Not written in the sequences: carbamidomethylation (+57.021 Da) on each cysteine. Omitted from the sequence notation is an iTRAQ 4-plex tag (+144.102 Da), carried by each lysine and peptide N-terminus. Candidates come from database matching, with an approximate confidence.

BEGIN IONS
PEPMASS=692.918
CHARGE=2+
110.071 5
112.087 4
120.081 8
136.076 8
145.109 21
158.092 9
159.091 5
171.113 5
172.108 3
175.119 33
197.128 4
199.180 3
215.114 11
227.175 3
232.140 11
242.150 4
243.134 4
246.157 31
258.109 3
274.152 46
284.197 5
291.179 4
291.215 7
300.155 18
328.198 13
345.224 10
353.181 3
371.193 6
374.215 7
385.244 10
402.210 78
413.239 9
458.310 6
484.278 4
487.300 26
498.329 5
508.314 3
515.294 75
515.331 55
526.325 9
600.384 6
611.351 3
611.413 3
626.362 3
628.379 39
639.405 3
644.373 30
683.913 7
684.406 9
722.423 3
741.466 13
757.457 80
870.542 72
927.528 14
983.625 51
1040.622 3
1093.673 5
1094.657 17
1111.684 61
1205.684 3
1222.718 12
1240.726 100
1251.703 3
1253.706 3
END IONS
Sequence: EQLILEGLLGR (0.99)
PTMs: only the fixed ones | Formula: C59[13C]3H109N16[15N]O18 | Cleavages seen: 10 of 10 | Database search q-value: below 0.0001
Ions assigned:
  175.12 y1
  232.14 y2
  345.22 y3
  458.31 y4
  515.33 y5
  644.37 y6
  757.46 y7
  870.54 y8
  983.63 y9
  1111.68 y10
  274.15 b1
  402.21 b2
  515.29 b3
  628.38 b4
  741.47 b5
  927.53 b7
  158.09 y1-NH3
  215.11 y2-NH3
  328.20 y3-NH3
  626.36 y6-H2O
  1093.67 y10-H2O
  1094.66 y10-NH3
  611.35 b4-NH3
  246.16 a1
  374.22 a2
  487.30 a3
  600.38 a4
  683.91 precursor-H2O 2+
  684.41 precursor-NH3 2+
  171.11 int(GL)
  199.18 int(LI-CO)
  227.18 int(LI)
  242.15 int(QL)
  243.13 int(LE)
  284.20 int(GLL)
  300.16 int(LEG)
  413.24 int(ILEG)
  112.09 immonium R-NH3
  145.11 tag ion

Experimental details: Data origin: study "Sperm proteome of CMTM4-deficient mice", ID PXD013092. Organism of origin: Mus musculus. Conditions of this sample: material: sperm; itraq mix: Cmtm4 knockout and wild type. Protein cleavage by trypsin. The experiment used Q Exactive as its mass spectrometer.